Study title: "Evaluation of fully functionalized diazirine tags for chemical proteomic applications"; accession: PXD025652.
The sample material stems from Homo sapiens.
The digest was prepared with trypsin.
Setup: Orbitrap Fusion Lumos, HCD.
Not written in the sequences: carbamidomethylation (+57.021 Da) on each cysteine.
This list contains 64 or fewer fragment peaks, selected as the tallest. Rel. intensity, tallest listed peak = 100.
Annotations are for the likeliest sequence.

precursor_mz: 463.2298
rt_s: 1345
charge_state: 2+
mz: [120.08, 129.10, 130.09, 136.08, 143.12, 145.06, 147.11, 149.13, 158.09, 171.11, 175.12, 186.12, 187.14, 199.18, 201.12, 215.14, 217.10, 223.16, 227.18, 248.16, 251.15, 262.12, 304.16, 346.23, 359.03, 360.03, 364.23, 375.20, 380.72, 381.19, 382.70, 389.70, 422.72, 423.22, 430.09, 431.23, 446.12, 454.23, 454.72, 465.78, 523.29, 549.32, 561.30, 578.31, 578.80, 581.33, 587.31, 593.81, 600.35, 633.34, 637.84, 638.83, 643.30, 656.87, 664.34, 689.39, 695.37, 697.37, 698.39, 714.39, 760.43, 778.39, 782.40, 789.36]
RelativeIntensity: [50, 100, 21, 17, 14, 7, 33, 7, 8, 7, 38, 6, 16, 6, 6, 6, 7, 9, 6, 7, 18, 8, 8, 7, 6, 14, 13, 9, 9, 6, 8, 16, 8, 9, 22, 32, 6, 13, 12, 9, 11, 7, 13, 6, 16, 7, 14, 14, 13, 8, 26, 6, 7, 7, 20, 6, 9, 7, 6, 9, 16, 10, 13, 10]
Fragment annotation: [(175.12, "y1 +R"), (549.32, "y4 +M[+15.9949]KV"), (664.34, "y5 +D"), (778.39, "y6 +N"), (389.70, "y6^2"), (262.12, "b2 +FN"), (158.09, "y1-NH3"), (600.35, "y5-CH4SO"), (714.39, "y6-CH4SO"), (381.19, "y6-NH3^2"), (431.23, "p-CH4SO^2"), (454.23, "p-H2O^2"), (454.72, "p-NH3^2"), (120.08, "immonium F")]
Best match: FNDM[+15.9949]KVR
Match confidence: firm, 98%
Precursor mass error: -4.0 ppm
Explained intensity: 28%
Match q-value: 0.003
Measured neutral mass: 924.445 Da
Order not shown by the fragments: M4-V6